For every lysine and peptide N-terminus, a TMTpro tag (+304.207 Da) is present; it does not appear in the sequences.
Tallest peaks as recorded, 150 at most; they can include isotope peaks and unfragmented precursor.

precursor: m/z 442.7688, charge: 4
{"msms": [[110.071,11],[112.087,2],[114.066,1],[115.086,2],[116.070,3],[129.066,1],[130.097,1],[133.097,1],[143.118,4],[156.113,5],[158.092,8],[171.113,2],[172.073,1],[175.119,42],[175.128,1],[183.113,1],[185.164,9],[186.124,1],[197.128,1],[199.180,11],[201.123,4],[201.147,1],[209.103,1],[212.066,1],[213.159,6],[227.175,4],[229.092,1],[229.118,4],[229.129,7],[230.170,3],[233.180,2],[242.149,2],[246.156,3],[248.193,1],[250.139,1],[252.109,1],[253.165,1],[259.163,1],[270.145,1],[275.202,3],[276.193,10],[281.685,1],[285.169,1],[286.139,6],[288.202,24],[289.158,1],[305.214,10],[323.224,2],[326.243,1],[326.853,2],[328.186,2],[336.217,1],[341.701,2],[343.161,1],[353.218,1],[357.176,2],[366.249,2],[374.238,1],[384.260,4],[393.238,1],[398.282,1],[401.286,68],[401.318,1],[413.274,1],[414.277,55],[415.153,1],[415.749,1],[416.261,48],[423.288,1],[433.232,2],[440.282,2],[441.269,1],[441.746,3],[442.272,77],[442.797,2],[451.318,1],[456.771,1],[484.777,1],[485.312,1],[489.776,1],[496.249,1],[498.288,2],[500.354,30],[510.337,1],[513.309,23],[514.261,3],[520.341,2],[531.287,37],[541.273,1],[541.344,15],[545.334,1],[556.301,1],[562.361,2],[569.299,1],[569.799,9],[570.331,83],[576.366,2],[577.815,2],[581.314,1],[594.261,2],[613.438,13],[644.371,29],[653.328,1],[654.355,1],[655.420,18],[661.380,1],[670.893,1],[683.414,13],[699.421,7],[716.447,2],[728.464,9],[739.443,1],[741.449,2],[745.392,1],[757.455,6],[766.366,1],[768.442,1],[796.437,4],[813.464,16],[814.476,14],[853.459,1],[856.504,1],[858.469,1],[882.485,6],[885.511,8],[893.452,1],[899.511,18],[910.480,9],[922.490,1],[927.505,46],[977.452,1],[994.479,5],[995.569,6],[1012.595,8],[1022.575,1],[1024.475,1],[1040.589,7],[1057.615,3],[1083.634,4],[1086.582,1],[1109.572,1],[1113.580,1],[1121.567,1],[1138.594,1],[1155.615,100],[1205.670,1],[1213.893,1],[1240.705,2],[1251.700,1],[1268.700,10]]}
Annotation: 110.07 (imm. H) | 112.09 (imm. R-NH3) | 158.09 (y1-NH3) | 175.12 (y1) | 185.16 (int LV-CO) | 199.18 (int II-CO) | 201.12 (int LD-CO) | 201.15 (y3²⁺) | 213.16 (int LV) | 227.18 (int II) | 229.09 (int NN) | 229.12 (int LD) | 252.11 (int HN) | 281.69 (b2²⁺) | 288.20 (y2) | 305.21 (intact tag) | 326.24 (int LVI) | 328.19 (int DLV) | 341.70 (b3-NH3²⁺) | 343.16 (int NLD) | 384.26 (y3-NH3) | 401.29 (y3) | 441.27 (int LDLV) | 500.35 (y4) | 545.33 (b2-NH3) | 562.36 (b2) | 569.80 (b7-NH3²⁺) | 613.44 (y5) | 699.42 (b3) | 728.46 (y6) | 796.44 (b4-NH3) | 813.46 (b4) | 899.51 (a5) | 910.48 (b5-NH3) | 927.51 (b5) | 1012.60 (a6) | 1022.58 (b6-H2O) | 1040.59 (b6) | 1138.59 (b7-NH3) | 1155.62 (b7) | 1240.71 (a8) | 1268.70 (b8)
Peptide call: TRHNNLDLVIIR
Probability correct: 99%
Molecular formula: C71[13C]7H135N23[15N]2O21; Theoretical neutral mass: 1767.0440 Da; Precursor error: +1.2 ppm; Backbone bonds with an ion: 10 of 11; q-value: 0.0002; Protein's organism: Mus musculus; Neutral mass: 1767.046 Da

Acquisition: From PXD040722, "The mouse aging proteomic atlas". Sampled organism(s): Mus musculus. Sample details: strain: C57BL/6J; genotype: wild type; mixed in run: ages 6, 15, 24 and 30 months. Digestion of the proteins employed trypsin. The peptides were measured on Orbitrap Fusion Lumos.